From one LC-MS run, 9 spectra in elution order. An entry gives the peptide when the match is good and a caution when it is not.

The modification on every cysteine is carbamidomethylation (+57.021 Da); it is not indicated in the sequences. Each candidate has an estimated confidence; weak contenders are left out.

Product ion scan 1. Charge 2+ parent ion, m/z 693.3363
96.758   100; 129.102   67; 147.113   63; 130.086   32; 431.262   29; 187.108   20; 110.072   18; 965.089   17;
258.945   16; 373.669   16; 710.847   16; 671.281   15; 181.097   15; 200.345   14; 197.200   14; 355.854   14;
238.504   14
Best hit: unassigned

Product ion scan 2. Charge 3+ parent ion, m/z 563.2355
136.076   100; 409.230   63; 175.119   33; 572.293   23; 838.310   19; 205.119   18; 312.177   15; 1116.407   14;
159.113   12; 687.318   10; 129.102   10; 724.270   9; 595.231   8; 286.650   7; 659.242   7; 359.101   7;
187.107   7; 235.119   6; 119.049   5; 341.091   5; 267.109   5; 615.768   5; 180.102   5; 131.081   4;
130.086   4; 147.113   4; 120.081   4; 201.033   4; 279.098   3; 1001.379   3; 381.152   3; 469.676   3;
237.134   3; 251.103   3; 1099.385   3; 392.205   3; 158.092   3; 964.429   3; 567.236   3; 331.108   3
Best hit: unidentified

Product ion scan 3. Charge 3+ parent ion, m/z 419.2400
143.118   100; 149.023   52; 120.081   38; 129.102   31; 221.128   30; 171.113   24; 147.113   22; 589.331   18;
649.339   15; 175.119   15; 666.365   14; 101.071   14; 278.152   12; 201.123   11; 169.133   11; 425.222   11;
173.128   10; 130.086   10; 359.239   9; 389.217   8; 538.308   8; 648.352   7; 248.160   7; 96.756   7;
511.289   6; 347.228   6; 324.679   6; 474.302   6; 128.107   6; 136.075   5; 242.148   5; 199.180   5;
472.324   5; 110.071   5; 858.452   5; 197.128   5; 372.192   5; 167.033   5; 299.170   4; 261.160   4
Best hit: no confident match

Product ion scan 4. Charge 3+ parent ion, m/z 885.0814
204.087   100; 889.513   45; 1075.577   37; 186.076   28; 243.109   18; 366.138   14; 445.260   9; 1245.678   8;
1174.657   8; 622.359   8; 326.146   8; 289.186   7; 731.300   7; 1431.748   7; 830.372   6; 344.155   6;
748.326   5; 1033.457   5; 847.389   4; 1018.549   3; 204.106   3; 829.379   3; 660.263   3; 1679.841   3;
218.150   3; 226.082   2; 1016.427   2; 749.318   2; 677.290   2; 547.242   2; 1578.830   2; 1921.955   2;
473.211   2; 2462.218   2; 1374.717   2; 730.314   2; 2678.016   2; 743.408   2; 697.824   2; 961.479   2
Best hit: not identified

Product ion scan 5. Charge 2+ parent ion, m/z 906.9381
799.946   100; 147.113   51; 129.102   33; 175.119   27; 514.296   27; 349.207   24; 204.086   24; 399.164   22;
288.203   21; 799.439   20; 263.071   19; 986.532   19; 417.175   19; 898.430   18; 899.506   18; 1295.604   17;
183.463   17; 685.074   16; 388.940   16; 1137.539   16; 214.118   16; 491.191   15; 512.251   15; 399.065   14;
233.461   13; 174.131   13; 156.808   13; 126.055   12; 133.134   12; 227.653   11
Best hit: no confident match

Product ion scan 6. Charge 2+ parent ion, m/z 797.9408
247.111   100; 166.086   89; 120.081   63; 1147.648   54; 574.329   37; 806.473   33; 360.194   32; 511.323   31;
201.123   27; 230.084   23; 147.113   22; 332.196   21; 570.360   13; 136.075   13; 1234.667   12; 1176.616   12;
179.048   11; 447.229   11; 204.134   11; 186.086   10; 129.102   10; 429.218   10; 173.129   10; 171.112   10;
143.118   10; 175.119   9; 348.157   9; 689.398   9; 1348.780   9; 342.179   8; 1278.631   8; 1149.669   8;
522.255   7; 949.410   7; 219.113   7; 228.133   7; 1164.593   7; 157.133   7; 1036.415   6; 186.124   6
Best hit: no confident match

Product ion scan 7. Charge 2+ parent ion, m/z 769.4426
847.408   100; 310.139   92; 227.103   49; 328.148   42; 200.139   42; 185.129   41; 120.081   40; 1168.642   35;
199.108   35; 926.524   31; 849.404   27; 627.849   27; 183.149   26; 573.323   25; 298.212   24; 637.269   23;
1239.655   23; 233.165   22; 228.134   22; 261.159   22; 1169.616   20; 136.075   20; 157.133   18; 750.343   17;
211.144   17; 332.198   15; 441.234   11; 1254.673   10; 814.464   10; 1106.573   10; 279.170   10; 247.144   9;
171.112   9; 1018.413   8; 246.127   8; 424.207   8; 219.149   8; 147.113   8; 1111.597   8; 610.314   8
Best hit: LGIPTEILQPSEIK
Confidence: 0.65
Lower-ranked matches: ALIAGGGAPEIEVALR selected as M+1 [0.10]
Another sequence also explains some of the peaks.
Peaks accounted for for the leading candidate: 147.113 [y1], 573.323 [y5], 814.464 [y7], 627.849 [y11^2], 171.112 [b2]

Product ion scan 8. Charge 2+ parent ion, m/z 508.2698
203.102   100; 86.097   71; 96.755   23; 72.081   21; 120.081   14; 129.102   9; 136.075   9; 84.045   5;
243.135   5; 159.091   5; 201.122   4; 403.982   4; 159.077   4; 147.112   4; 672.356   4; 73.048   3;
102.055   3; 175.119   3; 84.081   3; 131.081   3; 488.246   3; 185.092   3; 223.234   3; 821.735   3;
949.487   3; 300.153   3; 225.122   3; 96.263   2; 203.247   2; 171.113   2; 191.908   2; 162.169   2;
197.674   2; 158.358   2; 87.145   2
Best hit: none found

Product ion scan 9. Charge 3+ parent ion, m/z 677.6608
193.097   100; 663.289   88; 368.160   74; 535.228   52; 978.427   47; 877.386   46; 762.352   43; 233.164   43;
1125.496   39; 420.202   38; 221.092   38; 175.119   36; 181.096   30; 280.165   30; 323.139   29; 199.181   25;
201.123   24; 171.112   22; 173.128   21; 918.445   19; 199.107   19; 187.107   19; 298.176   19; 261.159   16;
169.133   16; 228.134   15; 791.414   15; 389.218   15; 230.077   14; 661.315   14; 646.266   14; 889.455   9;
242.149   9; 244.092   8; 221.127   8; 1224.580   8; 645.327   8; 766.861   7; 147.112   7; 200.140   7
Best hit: no reliable match

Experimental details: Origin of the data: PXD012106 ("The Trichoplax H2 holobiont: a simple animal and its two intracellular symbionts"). Origin (species): Trichoplax sp. H2. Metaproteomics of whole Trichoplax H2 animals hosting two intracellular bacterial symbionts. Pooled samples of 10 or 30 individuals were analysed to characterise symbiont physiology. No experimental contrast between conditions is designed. Recorded for this sample: material: whole animals. Proteins were cut into peptides with trypsin. Precursors were fragmented using HCD; instrument: Q Exactive.